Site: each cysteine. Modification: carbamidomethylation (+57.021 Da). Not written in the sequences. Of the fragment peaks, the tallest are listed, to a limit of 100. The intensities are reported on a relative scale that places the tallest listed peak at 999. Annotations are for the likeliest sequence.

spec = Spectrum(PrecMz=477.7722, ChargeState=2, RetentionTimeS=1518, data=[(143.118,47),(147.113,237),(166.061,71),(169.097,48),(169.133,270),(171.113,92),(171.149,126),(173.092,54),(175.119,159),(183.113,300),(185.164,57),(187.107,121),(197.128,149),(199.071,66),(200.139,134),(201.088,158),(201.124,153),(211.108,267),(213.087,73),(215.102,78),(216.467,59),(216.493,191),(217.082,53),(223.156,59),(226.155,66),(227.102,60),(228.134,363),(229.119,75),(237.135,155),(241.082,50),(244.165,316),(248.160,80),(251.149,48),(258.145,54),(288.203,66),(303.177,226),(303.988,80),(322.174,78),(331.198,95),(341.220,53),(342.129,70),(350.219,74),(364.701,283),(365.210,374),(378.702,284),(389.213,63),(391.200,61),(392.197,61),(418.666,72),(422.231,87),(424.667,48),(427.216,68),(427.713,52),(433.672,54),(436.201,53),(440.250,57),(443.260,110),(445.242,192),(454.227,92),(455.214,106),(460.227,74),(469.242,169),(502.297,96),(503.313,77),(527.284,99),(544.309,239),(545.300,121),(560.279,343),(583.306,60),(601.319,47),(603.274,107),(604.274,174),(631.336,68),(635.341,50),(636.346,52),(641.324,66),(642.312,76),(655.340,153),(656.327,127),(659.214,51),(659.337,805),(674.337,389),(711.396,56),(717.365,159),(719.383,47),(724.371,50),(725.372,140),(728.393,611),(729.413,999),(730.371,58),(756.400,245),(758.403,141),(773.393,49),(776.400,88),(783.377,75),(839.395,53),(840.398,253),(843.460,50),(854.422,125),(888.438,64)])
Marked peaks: 175.119: y1 +R; 303.177: y2 +Q; 560.279: y5 +AAD; 756.400: y7 +PV; 378.702: y7++; 171.149: a2
Candidates: {"VVPVAADQR": "firm"}
Mods: none
Molecular formula: C41H71N13O13
Theoretical neutral mass: 953.5294 Da
Share of listed intensity explained: 10%
Cleavages seen: 4 of 8
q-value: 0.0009
Observed mass: 953.530 Da
Order not fixed by the main ion series: P3-V4, A5-D7
Likely interfering peptide: INPELNQK/2 at m/z 478.26, with 147.113: y1; 228.134: b2; 389.213: y3; 454.227: b4; 502.297: y4; 631.336: y5; 728.393: y6

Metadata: Source species: Bos taurus. Sample conditions: material: testes parenchyma. Proteins were subjected to digestion with trypsin. Data were collected with HCD fragmentation on Q Exactive.